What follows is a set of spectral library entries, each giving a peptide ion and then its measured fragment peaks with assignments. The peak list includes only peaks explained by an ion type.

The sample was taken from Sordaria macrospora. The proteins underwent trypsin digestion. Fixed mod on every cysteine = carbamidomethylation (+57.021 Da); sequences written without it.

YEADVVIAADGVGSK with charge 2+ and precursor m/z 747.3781
129.102 ... 55 y1-H2O+
136.076 ... 538 Imm-Y
147.113 ... 63 y1+
265.118 ... 657 a2+
286.139 ... 153 internal ADV
291.166 ... 180 y3+
293.112 ... 756 b2+
298.102 ... 65 internal EAD-H2O
314.170 ... 65 internal DVV
316.113 ... 108 internal EAD
364.149 ... 150 b3+
385.208 ... 98 internal ADVV
390.233 ... 58 y4+
415.181 ... 105 internal EADV
447.255 ... 354 y5+
479.176 ... 365 b4+
550.252 ... 131 a5+
560.235 ... 46 b5-H2O+
562.284 ... 218 y6+
578.247 ... 180 b5+
633.321 ... 365 y7+
677.314 ... 59 b6+
704.356 ... 724 y8+
799.422 ... 34 y9-H2O+
817.441 ... 975 y9+
916.508 ... 1000 y10+
1015.579 ... 216 y11+
1130.608 ... 242 y12+
1201.642 ... 417 y13+
ID confidence: very high

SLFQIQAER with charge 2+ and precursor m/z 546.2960
84.045 ... 22 Imm-E-H2O
86.097 ... 126 Imm-L/I
101.071 ... 38 Imm-Q
120.081 ... 792 Imm-F
158.092 ... 19 y1-NH3+
173.128 ... 995 a2+
175.119 ... 159 y1+
201.123 ... 429 b2+
242.150 ... 26 internal QI
248.139 ... 15 internal FQ-CO
276.134 ... 450 internal FQ
287.133 ... 15 y2-NH3+
304.161 ... 45 y2+
348.191 ... 75 b3+
363.699 ... 46 y6-H2O++
375.198 ... 185 y3+
389.218 ... 46 internal LFQ
437.722 ... 31 y7-NH3++
446.238 ... 26 y7++
476.249 ... 33 b4+
485.245 ... 64 y4-H2O+
486.230 ... 56 y4-NH3+
503.257 ... 539 y4+
616.341 ... 1000 y5+
726.382 ... 44 y6-H2O+
727.371 ... 206 y6-NH3+
744.400 ... 603 y6+
891.468 ... 762 y7+
ID confidence: very high

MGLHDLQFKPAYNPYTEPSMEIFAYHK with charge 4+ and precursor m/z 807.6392
266.161 ... 61 y2-H2O+
284.172 ... 94 y2+
332.161 ... 42 internal PAY
439.210 ... 68 b4+
445.172 ... 84 internal EPSM
446.204 ... 100 internal PAYN
447.238 ... 76 y3+
491.214 ... 53 internal PYTE
518.271 ... 99 y4+
554.239 ... 76 b5+
665.339 ... 328 y5+
667.323 ... 125 b6+
778.426 ... 236 y6+
795.380 ... 188 b7+
907.467 ... 218 y7+
942.446 ... 301 b8+
1038.512 ... 205 y8+
1070.543 ... 74 b9+
1125.535 ... 220 y9+
1204.576 ... 70 y10-H2O+
1222.591 ... 1000 y10+
1351.648 ... 67 y11+
1401.699 ... 108 b12+
1452.682 ... 231 y12+
1498.709 ... 190 b13-NH3+
1515.734 ... 676 b13+
1775.843 ... 62 b15+
1858.884 ... 114 b16-H2O+
1987.914 ... 106 b17-H2O+
2005.941 ... 165 b17+
ID confidence: very high